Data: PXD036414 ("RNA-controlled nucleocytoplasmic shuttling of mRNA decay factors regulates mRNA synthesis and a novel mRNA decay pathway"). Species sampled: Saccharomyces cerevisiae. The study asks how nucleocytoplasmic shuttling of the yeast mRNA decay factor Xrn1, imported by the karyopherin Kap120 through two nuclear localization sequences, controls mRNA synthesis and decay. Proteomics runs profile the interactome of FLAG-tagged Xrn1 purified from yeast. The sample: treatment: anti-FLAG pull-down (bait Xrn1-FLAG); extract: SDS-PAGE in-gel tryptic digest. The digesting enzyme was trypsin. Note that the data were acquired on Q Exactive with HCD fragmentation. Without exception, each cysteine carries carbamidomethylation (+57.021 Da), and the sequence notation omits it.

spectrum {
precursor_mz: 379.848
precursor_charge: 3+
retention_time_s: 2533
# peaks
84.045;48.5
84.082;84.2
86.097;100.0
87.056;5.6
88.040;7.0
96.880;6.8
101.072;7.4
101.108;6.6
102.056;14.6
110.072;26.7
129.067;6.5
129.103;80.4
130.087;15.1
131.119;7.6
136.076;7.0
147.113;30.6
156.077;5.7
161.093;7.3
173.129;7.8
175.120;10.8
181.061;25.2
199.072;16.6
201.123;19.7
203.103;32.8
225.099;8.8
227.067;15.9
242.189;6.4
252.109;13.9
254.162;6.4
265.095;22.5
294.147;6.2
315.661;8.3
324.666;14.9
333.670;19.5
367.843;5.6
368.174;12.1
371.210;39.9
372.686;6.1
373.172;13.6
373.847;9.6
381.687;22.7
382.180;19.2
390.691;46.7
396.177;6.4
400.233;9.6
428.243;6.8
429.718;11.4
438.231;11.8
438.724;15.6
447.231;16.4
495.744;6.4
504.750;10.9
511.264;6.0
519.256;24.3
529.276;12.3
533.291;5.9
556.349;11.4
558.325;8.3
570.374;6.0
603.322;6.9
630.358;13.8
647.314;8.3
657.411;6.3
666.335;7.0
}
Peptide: EDLNHTGSHK
Confidence: 0.99
Modifications: none
Elemental formula: C46H72N16O18
Monoisotopic mass: 1136.5210 Da
Intensity explained: 66%
Cleavages seen: 7 of 9
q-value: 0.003
From protein: Tryptophan synthase (TRP5, P00931)
Residues: 375-384
Protein's organism: Saccharomyces cerevisiae
Assignments: y1+ 147.113; y3+ 371.210; y5+ 529.276; y6+ 666.335; y6++ 333.670; y7++ 390.691; y8++ 447.231; y9++ 504.750; y1-H2O+ 129.103; y1-NH3+ 130.087; y5-H2O+ 511.264; y6-H2O++ 324.666; y7-H2O++ 381.687; y7-NH3++ 382.180; y8-H2O++ 438.231; y8-NH3++ 438.724; y9-H2O++ 495.744; b2-H2O+ 227.067; a1+ 102.056; precursor-H2O+++ 373.847; internal SH 225.099; internal NH 252.109; Imm-E-H2O 84.045; Imm-K-NH3 84.082; Imm-L/I 86.097; Imm-N 87.056; Imm-D 88.040; Imm-K 101.108; Imm-H 110.072